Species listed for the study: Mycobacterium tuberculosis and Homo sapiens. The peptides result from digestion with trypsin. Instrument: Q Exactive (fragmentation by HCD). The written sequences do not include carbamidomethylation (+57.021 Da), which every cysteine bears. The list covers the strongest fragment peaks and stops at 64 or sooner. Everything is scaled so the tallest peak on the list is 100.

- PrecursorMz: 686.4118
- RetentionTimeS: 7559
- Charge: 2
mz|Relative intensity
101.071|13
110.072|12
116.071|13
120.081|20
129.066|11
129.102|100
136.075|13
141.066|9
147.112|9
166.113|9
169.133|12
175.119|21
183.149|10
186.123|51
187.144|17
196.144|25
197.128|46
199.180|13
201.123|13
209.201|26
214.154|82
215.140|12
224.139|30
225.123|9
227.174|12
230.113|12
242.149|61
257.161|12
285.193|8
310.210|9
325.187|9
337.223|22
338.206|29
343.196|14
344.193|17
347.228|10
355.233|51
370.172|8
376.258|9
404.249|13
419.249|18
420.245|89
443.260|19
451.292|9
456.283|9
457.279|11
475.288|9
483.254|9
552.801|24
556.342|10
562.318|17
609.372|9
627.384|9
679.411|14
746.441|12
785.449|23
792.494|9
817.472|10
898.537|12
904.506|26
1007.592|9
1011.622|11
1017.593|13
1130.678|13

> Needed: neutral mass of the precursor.
In daltons, 1370.809, from (m/z − 1.00728) × 2.

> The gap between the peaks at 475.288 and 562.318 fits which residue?
The step is 87.030; serine (S) has residue mass 87.032 and matches it.

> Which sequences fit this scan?
QLLLSAALSAGKVT [0.99]

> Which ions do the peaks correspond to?
m/z 101.07: a1
m/z 201.12: y2-18
m/z 214.15: a2
m/z 224.14: b2-18
m/z 225.12: b2-17
m/z 230.11: int. SAA
m/z 242.15: b2
m/z 257.16: int. AGK
m/z 285.19: int. GKV
m/z 337.22: b3-18
m/z 338.21: y7^2
m/z 343.20: int. LSAA
m/z 344.19: int. SAGK
m/z 347.23: y3
m/z 355.23: b3
m/z 404.25: y4
m/z 451.29: b4-17
m/z 457.28: y5-18
m/z 475.29: y5
m/z 562.32: y6
m/z 679.41: b7-18
m/z 746.44: y8
m/z 792.49: b8-18
m/z 817.47: y9
m/z 904.51: y10
m/z 1007.59: b11-18
m/z 1017.59: y11
m/z 1130.68: y12

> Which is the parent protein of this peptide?
Chitinase-3-like protein 1 (CHI3L1, P36222, Homo sapiens), residues 171 to 184.